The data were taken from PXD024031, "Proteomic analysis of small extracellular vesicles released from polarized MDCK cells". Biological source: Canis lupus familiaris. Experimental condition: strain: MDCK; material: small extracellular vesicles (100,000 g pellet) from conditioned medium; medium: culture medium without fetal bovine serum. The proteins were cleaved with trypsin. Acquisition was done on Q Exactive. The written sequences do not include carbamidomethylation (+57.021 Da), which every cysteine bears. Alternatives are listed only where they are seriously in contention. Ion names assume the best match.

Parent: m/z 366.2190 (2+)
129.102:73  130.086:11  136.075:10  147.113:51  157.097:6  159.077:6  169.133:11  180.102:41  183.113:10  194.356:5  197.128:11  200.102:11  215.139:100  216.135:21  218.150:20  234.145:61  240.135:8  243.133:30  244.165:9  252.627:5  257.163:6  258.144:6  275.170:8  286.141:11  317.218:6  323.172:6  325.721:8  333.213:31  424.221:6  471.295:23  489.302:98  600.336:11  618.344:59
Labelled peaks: 147.11 = y1 | 234.15 = y2 | 333.21 = y3 | 489.30 = y5 | 618.34 = y6 | 243.13 = b2 | 129.10 = y1-H2O | 130.09 = y1-NH3 | 216.14 = y2-H2O | 471.30 = y5-H2O | 600.34 = y6-H2O | 215.14 = a2 | 157.10 = GV internal | 286.14 = EGV internal
Peptide candidates:
#1 LEGVVSK - 0.98
Monoisotopic mass: 730.4225 Da
Precursor error: +1.3 ppm
Explained intensity: 75%